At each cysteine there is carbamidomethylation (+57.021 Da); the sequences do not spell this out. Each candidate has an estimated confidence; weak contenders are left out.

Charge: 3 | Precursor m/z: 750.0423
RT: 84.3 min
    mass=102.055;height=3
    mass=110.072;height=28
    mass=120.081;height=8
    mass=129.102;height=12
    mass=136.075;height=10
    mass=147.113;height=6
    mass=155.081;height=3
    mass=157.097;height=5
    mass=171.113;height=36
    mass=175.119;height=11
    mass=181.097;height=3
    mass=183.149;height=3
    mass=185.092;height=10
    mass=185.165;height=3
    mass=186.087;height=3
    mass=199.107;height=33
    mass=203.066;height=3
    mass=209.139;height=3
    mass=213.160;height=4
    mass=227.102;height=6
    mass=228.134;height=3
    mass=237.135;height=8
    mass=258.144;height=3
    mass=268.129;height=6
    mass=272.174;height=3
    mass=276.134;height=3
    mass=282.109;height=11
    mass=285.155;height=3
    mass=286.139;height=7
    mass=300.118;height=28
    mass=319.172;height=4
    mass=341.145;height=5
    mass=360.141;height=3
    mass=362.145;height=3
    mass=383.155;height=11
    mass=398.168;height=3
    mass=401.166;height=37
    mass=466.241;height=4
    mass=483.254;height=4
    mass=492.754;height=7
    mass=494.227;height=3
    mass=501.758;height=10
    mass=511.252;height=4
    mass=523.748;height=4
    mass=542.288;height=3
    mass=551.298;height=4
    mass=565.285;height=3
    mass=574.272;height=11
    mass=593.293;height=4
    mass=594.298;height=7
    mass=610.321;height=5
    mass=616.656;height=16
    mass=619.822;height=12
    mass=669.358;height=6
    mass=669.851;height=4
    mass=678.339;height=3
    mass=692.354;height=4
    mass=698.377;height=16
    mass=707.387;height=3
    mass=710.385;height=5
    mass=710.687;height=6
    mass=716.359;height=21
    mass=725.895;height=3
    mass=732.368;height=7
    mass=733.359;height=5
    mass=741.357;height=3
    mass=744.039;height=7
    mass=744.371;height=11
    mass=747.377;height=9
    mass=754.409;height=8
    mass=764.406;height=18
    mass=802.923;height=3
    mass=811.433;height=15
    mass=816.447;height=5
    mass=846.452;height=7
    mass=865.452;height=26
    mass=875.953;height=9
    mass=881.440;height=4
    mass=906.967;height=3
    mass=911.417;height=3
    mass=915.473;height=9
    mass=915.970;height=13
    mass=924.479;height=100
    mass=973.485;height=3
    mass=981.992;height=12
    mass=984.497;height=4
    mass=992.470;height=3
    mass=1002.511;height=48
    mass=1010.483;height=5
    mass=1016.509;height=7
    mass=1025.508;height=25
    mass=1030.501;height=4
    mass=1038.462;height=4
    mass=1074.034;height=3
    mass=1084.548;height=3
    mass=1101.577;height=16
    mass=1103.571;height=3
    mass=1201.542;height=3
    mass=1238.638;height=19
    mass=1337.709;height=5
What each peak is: y1+ at 175.119, y3+ at 319.172, y4+ at 466.241, y5+ at 594.298, y6+ at 707.387, y7+ at 764.406, y8+ at 865.452, y9+ at 1002.511, y9++ at 501.758, y10+ at 1101.577, y10++ at 551.298, y11+ at 1238.638, y11++ at 619.822, y12+ at 1337.709, y12++ at 669.358, y13++ at 725.895, y14++ at 754.409, y15++ at 811.433, y16++ at 875.953, y17++ at 924.479, y18++ at 981.992, y19++ at 1025.508, y20++ at 1074.034, y20+++ at 716.359, b2+ at 199.107, b3+ at 286.139, b4+ at 401.166, b9+ at 911.417, b10+ at 1010.483, b11++ at 574.272, y7-NH3+ at 747.377, y9-H2O+ at 984.497, y9-H2O++ at 492.754, y10-NH3+ at 1084.548, y10-H2O++ at 542.288, y15-NH3++ at 802.923, y17-H2O++ at 915.473, y17-NH3++ at 915.970, y18-NH3++ at 973.485, y19-H2O++ at 1016.509, b2-H2O+ at 181.097, b3-H2O+ at 268.129, b4-H2O+ at 383.155, b10-H2O+ at 992.470, a2+ at 171.113, a3+ at 258.144, p-H2O+++ at 744.039, p-NH3+++ at 744.371, int. PS-CO at 157.097, int. PS at 185.092, int. LV-CO at 185.165, int. SD at 203.066, int. VH-CO at 209.139, int. LV at 213.160, int. PE at 227.102, int. VH at 237.135, int. QF at 276.134, int. PSD-H2O at 282.109, int. NGL at 285.155, int. PSD at 300.118, int. PEN at 341.145, int. PENG at 398.168, int. PENGL at 511.252, int. PENGLV at 610.321, imm. E at 102.055, imm. H at 110.072, imm. F at 120.081
Possible peptides:
1. TPSDPENGLVHVHTGIQFGSR (99%)
Mods: none | Calculated mass: 2247.1032 Da | Share of listed intensity explained: 82% | Bonds covered: 19 of 20 | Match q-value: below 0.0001 | From protein: Complement component receptor 1-like protein (Cr1l, Q64735) | Position in protein: 148-168 | Species: Mus musculus

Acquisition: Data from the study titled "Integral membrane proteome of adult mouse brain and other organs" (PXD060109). The sample was obtained from Mus musculus. Sample conditions: genotype: wild type; material: lung; extract: integral membrane fraction (carbonate-extracted); time: adult. Digestion: trypsin.